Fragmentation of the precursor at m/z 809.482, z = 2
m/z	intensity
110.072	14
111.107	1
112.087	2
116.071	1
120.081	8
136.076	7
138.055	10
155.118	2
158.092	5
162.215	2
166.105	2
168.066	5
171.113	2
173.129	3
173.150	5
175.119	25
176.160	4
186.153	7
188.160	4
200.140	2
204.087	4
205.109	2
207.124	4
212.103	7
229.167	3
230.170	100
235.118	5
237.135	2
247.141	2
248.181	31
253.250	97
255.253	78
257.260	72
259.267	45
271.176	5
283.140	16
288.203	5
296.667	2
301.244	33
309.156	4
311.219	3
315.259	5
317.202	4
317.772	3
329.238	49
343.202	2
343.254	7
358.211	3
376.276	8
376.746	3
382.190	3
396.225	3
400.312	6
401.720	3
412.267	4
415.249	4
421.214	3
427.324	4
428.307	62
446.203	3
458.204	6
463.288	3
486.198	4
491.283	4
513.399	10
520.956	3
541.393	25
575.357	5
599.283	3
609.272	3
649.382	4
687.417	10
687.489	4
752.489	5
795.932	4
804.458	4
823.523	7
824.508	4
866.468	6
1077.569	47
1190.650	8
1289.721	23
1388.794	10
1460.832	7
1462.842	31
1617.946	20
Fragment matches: 112.09: Imm-R-NH3; 136.08: Imm-Y; 158.09: y1-NH3; 175.12: y1; 230.17: cleaved tag; 271.18: y2-NH3; 283.14: int PNA; 288.20: y2; 301.24: a1; 329.24: b1; 358.21: y3-NH3; 396.23: int IPNA; 400.31: a2; 428.31: b2; 446.20: int PNAY; 513.40: a3; 541.39: b3; 575.36: y5; 752.49: b5; 823.52: b6; 866.47: y8; 1077.57: y10; 1190.65: y11; 1289.72: y12; 1617.95: parent
Proposed peptides:
  (tmt)-VVIPNAYGLSSLR (99%)
Mods: a TMT 6/10/11-plex tag on the N-terminus
Formula: C71[13C]4H125N18[15N]O20
Cleavages seen: 8 of 12
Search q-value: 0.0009
Protein match: glutamine--tRNA ligase (KIW84_066056, A0A9D4WII4)
Location: 738-750
Order not fixed by the main ion series: P4-N5, Y7-G8, L9-S11

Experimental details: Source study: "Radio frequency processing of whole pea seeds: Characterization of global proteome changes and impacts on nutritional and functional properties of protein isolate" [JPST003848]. Organism(s): Lathyrus oleraceus subsp. oleraceus. Conditions of this sample: material: seed protein isolate. Digested with trypsin. The mass spectrometer used for acquisition was Q Exactive.